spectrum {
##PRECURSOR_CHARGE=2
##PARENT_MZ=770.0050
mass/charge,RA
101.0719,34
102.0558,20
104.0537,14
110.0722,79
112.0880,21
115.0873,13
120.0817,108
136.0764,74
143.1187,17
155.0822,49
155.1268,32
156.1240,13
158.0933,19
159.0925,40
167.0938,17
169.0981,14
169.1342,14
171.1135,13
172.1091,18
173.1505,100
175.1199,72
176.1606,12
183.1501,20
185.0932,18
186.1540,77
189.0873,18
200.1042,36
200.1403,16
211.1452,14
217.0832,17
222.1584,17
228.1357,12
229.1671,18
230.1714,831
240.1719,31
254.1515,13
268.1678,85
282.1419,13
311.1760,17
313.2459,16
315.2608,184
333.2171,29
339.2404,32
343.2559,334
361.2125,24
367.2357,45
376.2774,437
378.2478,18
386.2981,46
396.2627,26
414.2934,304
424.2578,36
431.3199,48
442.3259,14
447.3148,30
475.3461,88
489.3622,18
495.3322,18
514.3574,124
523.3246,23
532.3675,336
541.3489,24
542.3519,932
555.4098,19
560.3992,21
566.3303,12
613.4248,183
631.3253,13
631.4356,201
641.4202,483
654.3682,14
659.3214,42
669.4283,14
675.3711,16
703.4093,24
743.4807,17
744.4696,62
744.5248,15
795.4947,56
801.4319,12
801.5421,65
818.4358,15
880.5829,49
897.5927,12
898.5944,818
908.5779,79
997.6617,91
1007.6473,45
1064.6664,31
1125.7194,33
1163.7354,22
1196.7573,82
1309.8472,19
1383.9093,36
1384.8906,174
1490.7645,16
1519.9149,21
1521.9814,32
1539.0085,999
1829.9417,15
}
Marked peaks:
Imm-Q 101.0719
int GI-28 143.1187
int PG 155.0822
int GI 171.1135
int AQ-28 172.1091
int AQ 200.1042
int QV-28 200.1403
int QV 228.1357
tag ion 230.1714
int VPG 254.1515
int PGI 268.1678
a(1) 315.2608
b(1) 343.2559
int VPGI 367.2357
y(1) 376.2774
a(2) 386.2981
b(2) 414.2934
int PGIVG 424.2578
y(2) 475.3461
a(3) 514.3574
int PGIVGV 523.3246
y(3) 532.3675
b(3) 542.3519
y(4)-18 613.4248
y(4) 631.4356
b(4) 641.4202
y(5) 744.5248
b(6) 795.4947
y(6) 801.5421
a(7) 880.5829
y(7) 898.5944
b(7) 908.5779
y(8) 997.6617
b(8) 1007.6473
b(9) 1064.6664
y(9) 1125.7194
b(10) 1163.7354
y(10) 1196.7573
parent 1539.0085
Proposed sequence: (tmt)-LAQVPGIVGVK(tmt)
Probability correct: 99%
Lower-ranked matches: none
Modified residues: a TMT 6/10/11-plex tag on the N-terminus and a TMT 6/10/11-plex tag on K11
Chemical formula: C66[13C]8H129N15[15N]2O17
Mass error: -0.5 ppm
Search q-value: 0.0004
Protein: 4-hydroxy-tetrahydrodipicolinate synthase (dapA, Q0KCC6)
Protein positions: 153-163
Organism: Cupriavidus necator
Observed mass: 1537.995 Da

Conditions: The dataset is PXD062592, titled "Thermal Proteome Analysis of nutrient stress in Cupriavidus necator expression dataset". The sample originates from Cupriavidus necator H16. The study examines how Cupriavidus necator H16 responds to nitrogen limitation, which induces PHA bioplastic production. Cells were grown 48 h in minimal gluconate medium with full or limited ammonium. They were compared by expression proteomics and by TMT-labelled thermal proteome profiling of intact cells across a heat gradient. Experimental condition: strain: H16; material: cells. Proteolysis: trypsin. The mass spectrometer used for acquisition was Q Exactive. Processing: isotope clusters collapsed and converted to charge 1; other peaks left as measured.